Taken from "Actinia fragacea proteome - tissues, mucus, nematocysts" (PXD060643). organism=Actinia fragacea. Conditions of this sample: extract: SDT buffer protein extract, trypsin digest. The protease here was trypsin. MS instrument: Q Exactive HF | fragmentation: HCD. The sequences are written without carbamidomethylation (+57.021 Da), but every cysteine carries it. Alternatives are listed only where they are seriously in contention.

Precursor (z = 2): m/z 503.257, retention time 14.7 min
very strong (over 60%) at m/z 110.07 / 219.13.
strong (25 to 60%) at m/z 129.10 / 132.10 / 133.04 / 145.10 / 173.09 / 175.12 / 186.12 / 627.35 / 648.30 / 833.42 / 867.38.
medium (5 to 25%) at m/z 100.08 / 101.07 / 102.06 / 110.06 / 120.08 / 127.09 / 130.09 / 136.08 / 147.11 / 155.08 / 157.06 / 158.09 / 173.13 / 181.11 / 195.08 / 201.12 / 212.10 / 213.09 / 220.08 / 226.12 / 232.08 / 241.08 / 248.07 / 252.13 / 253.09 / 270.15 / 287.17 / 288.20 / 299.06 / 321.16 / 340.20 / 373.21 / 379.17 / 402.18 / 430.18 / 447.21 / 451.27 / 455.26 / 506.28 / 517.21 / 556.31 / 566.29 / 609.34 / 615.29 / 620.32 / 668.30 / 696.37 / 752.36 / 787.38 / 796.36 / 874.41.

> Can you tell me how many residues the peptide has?
It contains 10 residues.

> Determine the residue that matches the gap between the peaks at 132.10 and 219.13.
For a gap of 87.03, the match is serine (S), with residue mass 87.03.

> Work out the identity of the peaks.
132.10 is y1, 133.04 is imm. C(cam), 145.10 is a2, 155.08 is b2-H2O, 173.09 is b2, 201.12 is y2-H2O, 212.10 is b3-H2O, 219.13 is y2, 270.15 is b6-NH3++, 287.17 is internal TGK, 340.20 is b4-H2O, 379.17 is y3, 430.18 is internal PTAC, 455.26 is b5, 517.21 is internal PTACS, 556.31 is b6, 609.34 is b7-H2O, 627.35 is b7, 648.30 is y6, 787.38 is b8, 833.42 is y8, 874.41 is b9

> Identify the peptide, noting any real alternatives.
ATGKPTACSL
Assignment confidence: confident